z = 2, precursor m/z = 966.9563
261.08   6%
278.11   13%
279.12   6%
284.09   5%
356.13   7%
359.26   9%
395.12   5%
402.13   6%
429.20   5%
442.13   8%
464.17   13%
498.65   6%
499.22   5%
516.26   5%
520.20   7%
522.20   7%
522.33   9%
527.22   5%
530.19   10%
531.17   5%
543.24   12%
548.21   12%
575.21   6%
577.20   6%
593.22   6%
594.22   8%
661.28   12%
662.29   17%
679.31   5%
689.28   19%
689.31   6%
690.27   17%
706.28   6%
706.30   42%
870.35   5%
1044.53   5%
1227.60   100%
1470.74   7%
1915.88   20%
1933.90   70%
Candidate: YNGEELPSGDYWYVLK
Conf.: 90%
Mods: none | Molecular formula: C91H125N19O28 | Monoisotopic mass: 1931.8941 Da | Precursor mass error: +2.0 ppm | Backbone bonds with an ion: 6 of 15 | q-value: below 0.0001 | Source protein: Gliding motility-associated C-terminal domain-containing protein (SAMN05444388_108158, A0A1M5RHW8) | Residues: 5398-5413 | Taxon: Flavobacterium johnsoniae | Order taken from the database: Y1-N2, G3-E4, P7-W12, V14-K16
Peak assignments:
| m/z | ion |
|---|---|
| 359.26 | y3 +VLK |
| 522.33 | y4 +Y |
| 1227.60 | y10 |
| 278.11 | b2 +YN |
| 464.17 | b4 +GE |
| 593.22 | b5 +E |
| 706.30 | b6 +L |
| 261.08 | b2-NH3 |
| 575.21 | b5-H2O |
| 689.28 | b6-NH3 |
| 429.20 | internal-GEEL |
| 522.20 | internal-GDYW |

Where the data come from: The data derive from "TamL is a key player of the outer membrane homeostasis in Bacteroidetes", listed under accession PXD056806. In terms of species, the sample is from Flavobacterium johnsoniae. Recorded for this sample: medium: CYE medium. The digest was prepared with trypsin. MS/MS acquired on timsTOF Pro.